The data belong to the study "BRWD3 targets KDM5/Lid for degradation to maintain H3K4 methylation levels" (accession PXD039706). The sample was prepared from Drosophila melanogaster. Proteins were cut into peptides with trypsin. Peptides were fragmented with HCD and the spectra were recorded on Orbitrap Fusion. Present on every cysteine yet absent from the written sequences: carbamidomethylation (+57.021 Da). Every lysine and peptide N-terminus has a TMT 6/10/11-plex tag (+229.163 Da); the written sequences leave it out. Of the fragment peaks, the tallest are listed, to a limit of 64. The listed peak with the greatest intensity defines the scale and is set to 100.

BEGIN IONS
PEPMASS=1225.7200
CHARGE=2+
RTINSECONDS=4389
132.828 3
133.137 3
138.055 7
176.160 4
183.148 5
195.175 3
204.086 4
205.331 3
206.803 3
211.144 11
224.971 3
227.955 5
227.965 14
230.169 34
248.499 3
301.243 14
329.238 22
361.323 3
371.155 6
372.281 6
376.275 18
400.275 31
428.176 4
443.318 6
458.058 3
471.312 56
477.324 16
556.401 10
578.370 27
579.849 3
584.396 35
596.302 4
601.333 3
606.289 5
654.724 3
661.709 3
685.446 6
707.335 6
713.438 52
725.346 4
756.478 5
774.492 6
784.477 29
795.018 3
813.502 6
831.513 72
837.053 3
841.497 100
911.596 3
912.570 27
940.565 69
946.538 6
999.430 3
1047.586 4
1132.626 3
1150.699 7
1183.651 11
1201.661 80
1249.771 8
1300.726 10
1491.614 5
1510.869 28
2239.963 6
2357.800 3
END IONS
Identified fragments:
376.275,y1
477.324,y2
578.370,y3
774.492,y5
831.513,y6
946.538,y7
1047.586,y8
1201.661,y10
601.333,y10++
1300.726,y11
1510.869,y13
329.238,b1
400.275,b2
471.312,b3
584.396,b4
713.438,b5
784.477,b6
841.497,b7
940.565,b8
1150.699,b10
1249.771,b11
756.478,y5-H2O
813.502,y6-H2O
1183.651,y10-H2O
301.243,a1
372.281,a2
443.318,a3
556.401,a4
685.446,a5
912.570,a8
183.148,internal-PI-CO
211.144,internal-PI
371.155,internal-PGTD
428.176,internal-PGTDG
230.169,intact tag
Possible sequences:
#1 VAAIEAGVPIVPGTDGPVTTK: confident, 99%
Error: +2.3 ppm | Explained intensity: 88% | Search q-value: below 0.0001 | Species: Drosophila melanogaster | Precursor neutral mass: 2449.425 Da